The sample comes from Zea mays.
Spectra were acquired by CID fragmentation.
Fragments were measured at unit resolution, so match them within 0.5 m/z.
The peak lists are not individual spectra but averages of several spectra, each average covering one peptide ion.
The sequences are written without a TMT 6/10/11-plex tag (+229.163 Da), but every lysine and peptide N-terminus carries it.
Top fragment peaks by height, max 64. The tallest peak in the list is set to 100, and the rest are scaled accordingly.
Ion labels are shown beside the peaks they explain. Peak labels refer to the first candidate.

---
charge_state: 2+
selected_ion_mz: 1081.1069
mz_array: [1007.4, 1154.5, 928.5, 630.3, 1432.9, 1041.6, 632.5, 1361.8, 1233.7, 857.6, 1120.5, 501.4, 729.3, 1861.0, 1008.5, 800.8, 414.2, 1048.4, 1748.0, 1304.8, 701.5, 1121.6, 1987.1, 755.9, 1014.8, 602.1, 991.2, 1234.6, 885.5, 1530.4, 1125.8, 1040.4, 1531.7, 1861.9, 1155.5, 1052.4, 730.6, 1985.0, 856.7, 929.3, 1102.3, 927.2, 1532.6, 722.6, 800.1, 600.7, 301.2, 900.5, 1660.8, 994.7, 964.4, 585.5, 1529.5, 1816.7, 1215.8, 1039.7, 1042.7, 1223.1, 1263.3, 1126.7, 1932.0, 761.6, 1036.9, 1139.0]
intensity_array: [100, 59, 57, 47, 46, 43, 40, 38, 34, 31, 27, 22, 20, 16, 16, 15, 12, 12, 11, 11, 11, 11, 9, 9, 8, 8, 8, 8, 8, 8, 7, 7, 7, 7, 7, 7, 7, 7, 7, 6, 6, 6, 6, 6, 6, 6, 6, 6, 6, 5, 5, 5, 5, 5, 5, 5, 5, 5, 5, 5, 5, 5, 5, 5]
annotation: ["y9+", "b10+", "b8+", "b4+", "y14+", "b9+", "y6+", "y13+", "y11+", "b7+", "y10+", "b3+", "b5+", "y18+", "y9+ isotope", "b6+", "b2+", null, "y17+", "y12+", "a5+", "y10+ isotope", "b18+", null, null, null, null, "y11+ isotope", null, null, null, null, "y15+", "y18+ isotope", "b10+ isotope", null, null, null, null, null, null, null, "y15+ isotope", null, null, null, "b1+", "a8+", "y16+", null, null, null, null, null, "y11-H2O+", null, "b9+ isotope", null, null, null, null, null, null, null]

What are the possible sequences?
* ALSEVAGALLPYDSLSAVR | 99%

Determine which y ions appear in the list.
y6, y9, y10, y11, y12, y13, y14, y15, y16, y17 and y18.

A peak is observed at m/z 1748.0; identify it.
m/z 1748.0 = y17+; the last 17 residues (SEVAGALLPYDSLSAVR), charge 1+.

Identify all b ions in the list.
b1, b2, b3, b4, b5, b6, b7, b8, b9, b10 and b18.